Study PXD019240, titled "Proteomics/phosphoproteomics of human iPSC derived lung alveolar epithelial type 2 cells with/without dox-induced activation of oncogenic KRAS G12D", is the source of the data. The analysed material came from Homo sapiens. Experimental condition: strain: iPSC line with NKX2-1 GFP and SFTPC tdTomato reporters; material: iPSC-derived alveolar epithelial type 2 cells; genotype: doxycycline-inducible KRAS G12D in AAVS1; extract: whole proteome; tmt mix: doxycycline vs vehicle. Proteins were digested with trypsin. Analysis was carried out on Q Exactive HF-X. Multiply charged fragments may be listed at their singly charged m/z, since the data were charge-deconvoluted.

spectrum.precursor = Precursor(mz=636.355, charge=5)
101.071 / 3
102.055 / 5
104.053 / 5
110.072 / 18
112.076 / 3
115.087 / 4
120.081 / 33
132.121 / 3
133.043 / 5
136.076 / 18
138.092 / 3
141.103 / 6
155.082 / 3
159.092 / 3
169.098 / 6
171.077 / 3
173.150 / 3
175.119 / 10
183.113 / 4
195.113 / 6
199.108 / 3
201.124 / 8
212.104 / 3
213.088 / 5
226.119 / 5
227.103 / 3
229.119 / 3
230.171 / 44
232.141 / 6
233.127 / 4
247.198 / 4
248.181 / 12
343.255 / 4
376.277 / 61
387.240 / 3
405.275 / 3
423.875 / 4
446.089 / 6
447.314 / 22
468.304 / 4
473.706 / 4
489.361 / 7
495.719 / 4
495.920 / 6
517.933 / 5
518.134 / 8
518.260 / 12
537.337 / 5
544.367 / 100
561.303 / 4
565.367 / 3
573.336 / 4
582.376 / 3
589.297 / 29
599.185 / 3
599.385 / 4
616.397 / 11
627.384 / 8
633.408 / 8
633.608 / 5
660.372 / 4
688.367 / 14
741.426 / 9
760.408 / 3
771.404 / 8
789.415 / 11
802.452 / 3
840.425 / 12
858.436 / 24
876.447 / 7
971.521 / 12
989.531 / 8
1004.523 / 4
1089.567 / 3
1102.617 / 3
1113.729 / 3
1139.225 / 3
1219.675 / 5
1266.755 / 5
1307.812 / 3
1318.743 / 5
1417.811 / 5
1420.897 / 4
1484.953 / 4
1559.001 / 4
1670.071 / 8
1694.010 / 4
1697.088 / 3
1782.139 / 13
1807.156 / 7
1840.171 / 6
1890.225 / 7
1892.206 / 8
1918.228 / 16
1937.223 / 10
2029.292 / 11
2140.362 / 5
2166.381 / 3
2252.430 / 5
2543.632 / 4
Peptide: (tmt)-AGC(cam)AVTSLLASELTK(tmt)DDAMAAVPAK(tmt) (90%)
Mods: a TMT 6/10/11-plex tag on the N-terminus, carbamidomethylation on C3, a TMT 6/10/11-plex tag on K15 and a TMT 6/10/11-plex tag on K25; Chemical formula: C129[13C]12H240N31[15N]3O43S2; Calculated monoisotopic mass: 3176.7394 Da; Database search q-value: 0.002; Protein's organism: Homo sapiens; Observed mass: 3176.739 Da
Explained peaks: y3 at 544.367 | y1 at 376.277 | cleaved tag at 230.171 | b4 at 589.297 | b7-H2O at 858.436 | y2 at 447.314 | b5 at 688.367 | b8-H2O at 971.521 | b3 at 518.260 | b6 at 789.415 | b6-H2O at 771.404 | b8 at 989.531 | b7 at 876.447 | Imm-C(cam) at 133.043 | Imm-E at 102.055 | Imm-M at 104.053 | a4 at 561.303 | a5 at 660.372 | b9 at 1102.617